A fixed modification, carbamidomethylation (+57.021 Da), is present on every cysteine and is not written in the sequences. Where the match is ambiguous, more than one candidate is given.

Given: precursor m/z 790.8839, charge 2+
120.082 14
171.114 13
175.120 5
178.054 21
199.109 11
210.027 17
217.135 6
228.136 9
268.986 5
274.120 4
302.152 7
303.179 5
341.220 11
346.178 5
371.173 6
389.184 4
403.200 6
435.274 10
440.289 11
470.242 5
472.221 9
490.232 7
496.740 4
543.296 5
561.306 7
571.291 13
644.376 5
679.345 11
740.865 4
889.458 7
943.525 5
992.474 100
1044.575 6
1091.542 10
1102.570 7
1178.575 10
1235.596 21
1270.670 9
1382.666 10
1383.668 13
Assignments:
m/z 175.120: y1 +R
m/z 435.274: y3 +LF
m/z 679.345: y5 +ED
m/z 992.474: y8 +PTD
m/z 496.740: y8++
m/z 1091.542: y9 +V
m/z 1178.575: y10 +S
m/z 1235.596: y11 +G
m/z 1382.666: y12 +F
m/z 199.109: b2 +TP
m/z 346.178: b3 +F
m/z 403.200: b4 +G
m/z 490.232: b5 +S
m/z 472.221: b5-H2O
m/z 571.291: b6-H2O
m/z 171.114: a2
m/z 302.152: internal PFG
m/z 389.184: internal PFGS
m/z 120.082: immonium F
m/z 1383.668: y12 iso1
Peptide candidates: {"TPFGSVPTDEDLFR": "99%"}
Mods: none
Monoisotopic mass: 1579.7518 Da
Explained intensity: 65%
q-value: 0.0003
Precursor neutral mass: 1579.753 Da
Order not fixed by the main ion series: T1-P2, P7-D9, E10-D11, L12-F13

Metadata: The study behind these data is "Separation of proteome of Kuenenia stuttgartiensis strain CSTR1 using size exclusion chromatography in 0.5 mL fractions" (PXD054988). The sample was prepared from Candidatus Kuenenia stuttgartensis. Recorded for this sample: run type: fraction series; strain: CSTR1; material: cell extract; extract: size exclusion fraction F3 (0.5 mL); fraction: F3. Peptides were generated by digestion with trypsin. Fragmentation was carried out by HCD, with Orbitrap Fusion as the instrument.